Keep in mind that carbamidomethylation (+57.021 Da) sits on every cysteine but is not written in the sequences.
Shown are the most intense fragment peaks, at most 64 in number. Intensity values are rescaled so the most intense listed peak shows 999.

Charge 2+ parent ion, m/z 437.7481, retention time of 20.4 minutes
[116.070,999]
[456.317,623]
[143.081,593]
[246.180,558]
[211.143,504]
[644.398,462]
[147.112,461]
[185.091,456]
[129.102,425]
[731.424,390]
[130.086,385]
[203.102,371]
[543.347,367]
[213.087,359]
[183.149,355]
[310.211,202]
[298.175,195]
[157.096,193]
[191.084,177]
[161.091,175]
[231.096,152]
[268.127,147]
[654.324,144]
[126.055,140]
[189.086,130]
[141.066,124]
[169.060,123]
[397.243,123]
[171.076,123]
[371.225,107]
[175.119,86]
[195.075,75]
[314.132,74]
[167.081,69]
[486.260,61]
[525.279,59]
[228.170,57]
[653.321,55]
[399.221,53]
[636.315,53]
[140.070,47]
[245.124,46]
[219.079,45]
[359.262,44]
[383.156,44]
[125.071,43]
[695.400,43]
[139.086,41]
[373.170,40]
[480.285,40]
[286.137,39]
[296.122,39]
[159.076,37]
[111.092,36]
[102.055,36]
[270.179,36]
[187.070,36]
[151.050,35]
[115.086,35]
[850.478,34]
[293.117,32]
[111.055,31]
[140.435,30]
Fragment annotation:
- 147.112: y1+
- 359.262: y3+
- 456.317: y4+
- 543.347: y5+
- 644.398: y6+
- 231.096: b2+
- 129.102: y1-H2O+
- 130.086: y1-NH3+
- 213.087: b2-H2O+
- 314.132: b3-H2O+
- 203.102: a2+
- 268.127: internal TSP-H2O
- 286.137: internal TSP
- 310.211: internal PVL
- 397.243: internal SPVL
- 102.055: Imm-E
Peptide candidates:
1. TETSPVLK, strong, 90%
Modifications: none | Formula: C38H67N9O14 | Calculated monoisotopic mass: 873.4807 Da | Intensity explained: 38% | Cleavages seen: 5 of 7 | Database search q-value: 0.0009 | Observed mass: 873.482 Da

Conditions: The peptides come from proteins digested with trypsin. These are HCD spectra acquired on Q Exactive.